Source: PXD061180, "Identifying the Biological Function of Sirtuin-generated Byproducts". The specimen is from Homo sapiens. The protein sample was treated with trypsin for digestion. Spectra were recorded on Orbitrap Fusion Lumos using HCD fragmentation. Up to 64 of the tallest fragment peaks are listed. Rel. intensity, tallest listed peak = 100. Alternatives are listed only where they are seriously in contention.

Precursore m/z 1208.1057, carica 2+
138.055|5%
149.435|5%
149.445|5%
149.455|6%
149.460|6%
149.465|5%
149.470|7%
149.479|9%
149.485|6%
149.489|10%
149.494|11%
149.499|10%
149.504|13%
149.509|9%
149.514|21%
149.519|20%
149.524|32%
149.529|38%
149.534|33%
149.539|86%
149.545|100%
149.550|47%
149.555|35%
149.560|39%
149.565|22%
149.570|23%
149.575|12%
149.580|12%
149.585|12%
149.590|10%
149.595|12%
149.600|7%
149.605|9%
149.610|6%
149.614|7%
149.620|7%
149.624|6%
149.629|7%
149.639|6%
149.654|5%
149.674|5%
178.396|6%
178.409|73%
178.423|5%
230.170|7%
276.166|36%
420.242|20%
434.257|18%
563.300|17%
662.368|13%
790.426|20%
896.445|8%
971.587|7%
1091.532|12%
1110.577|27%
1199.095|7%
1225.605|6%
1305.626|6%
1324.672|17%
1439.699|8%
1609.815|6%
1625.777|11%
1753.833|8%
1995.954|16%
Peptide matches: {"(+304.21)-EEVQWDVDTIYLTQDTR": 0.99}
Mods: a TMTpro tag on the N-terminus
Theoretical neutral mass: 2414.1926 Da
Mass error: +1.7 ppm
Intensity explained: 20%
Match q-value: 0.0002
Source protein: F-actin-uncapping protein LRRC16A (CARMIL1, Q5VZK9)
Residues: 176-192
Neutral mass: 2414.197 Da
Order taken from the database: T9-I10, Y11-D15, T16-R17
Peak identities: [(276.166, "y2"), (434.257, "b1"), (563.300, "b2"), (662.368, "b3"), (790.426, "b4"), (896.445, "y7"), (1091.532, "b6"), (1110.577, "y9"), (1199.095, "parent-H2O 2+"), (1225.605, "y10"), (1305.626, "b8"), (1324.672, "y11"), (1439.699, "y12"), (1625.777, "y13"), (1753.833, "y14")]